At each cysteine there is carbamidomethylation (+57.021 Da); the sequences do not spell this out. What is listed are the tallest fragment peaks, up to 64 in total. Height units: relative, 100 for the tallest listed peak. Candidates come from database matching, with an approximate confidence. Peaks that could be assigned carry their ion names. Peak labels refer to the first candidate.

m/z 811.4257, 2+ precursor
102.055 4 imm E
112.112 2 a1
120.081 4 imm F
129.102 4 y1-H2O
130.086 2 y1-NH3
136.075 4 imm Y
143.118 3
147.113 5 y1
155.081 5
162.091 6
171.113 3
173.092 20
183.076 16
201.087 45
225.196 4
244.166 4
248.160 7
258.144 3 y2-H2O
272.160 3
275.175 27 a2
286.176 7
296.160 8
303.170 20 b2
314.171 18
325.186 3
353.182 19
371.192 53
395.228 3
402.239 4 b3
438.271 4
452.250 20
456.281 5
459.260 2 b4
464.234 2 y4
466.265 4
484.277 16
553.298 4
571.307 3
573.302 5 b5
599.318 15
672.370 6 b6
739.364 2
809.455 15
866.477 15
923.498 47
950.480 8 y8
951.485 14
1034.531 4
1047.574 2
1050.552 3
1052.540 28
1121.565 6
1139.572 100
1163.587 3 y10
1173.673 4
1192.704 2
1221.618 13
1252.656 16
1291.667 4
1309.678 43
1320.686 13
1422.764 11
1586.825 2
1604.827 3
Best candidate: (+26)-IYVGNVPFEITSEK
Confidence in the match: 0.40
Other possibilities: none of these, probability 0.60
Precursor neutral mass: 1620.837 Da

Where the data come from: The sample analysed here came from Nicotiana benthamiana. Recorded for this sample: material: leaf nuclear fractions and isolated Cajal bodies; extract: fluorescence-activated sorted nuclei and particles, crosslink reversed; method: label-free, Orbitrap Exploris 480, top20 HCD; pooled peak list. Proteins were digested with trypsin. Fragment peaks have been charge-reduced to 1+ wherever their charge could be determined.